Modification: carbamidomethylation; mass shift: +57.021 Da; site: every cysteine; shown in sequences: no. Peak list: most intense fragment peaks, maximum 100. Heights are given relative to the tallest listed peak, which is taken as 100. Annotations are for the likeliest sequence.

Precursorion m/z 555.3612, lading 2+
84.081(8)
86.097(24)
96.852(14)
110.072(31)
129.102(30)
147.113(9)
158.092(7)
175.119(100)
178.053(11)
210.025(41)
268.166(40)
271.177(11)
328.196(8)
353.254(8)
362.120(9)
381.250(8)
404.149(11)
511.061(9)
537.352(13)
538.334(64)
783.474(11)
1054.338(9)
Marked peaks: 175.119 (y1 +R); 268.166 (b3 +GPL); 381.250 (b4 +L); 537.352 (b5 +R); 158.092 (y1-17); 353.254 (a4); 86.097 (Imm-L/I)
Candidates, best first:
* GPLLRVSLVR (confidence 0.90)
Calculated mass: 1108.7081 Da
Precursor error: -0.2 ppm
Explained intensity: 42%
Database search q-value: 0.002
Source protein: PvdL (pvdL, Q9I157)
Residues: 785-794

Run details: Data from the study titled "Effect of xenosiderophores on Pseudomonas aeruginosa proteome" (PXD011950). In terms of species, the sample is from Pseudomonas aeruginosa PAO1. The study asks how Pseudomonas aeruginosa changes its proteome when it senses siderophores made by other microbes (xenosiderophores). PAO1 was grown under iron starvation with or without different xenosiderophores, and cell lysates were analysed by shotgun proteomics in biological triplicates. Sample conditions: strain: PAO1; material: cell lysate; medium: iron-starvation medium. Digested with trypsin. What were the spectra measured on? Q Exactive.